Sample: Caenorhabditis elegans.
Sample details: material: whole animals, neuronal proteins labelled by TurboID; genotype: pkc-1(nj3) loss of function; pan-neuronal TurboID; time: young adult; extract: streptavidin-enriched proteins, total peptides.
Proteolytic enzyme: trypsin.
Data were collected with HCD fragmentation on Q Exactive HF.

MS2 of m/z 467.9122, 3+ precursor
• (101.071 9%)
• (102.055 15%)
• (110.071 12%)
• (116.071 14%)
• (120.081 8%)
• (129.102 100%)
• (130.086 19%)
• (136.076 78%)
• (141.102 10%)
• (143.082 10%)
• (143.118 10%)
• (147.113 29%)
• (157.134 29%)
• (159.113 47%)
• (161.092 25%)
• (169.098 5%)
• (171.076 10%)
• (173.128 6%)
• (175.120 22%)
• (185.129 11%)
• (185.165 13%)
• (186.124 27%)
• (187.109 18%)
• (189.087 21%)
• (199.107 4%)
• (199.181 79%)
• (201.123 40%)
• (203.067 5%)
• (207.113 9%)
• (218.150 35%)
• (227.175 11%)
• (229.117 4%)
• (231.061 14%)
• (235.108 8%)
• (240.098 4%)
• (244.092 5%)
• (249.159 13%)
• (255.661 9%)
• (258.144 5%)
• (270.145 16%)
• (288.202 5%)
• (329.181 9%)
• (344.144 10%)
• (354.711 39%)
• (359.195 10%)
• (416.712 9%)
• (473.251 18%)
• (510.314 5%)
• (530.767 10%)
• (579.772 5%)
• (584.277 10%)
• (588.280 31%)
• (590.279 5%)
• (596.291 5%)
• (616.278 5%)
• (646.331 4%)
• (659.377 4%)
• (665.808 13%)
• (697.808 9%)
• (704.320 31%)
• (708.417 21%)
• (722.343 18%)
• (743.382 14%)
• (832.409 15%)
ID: LIDDLKNNEEAK
Match confidence: 0.99
Other possibilities: -
Modifications: none; Formula: C59H100N16O23; Precursor error: +0.0 ppm; Explained intensity: 43%; Cleavages seen: 8 of 11; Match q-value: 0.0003; Species: Caenorhabditis elegans; Order not shown by the fragments: N8-E10
What each peak is: 102.06 = immonium E | 129.10 = y1-H2O | 130.09 = y1-NH3 | 147.11 = y1 | 199.18 = a2 | 201.12 = y2-NH3 | 218.15 = y2 | 227.18 = b2 | 329.18 = y3-H2O | 344.14 = internal IDD | 416.71 = y7++ | 473.25 = y8++ | 530.77 = y9++ | 579.77 = y10-NH3++ | 584.28 = b10-NH3++ | 588.28 = y10++ | 590.28 = y5 | 704.32 = y6 | 832.41 = y7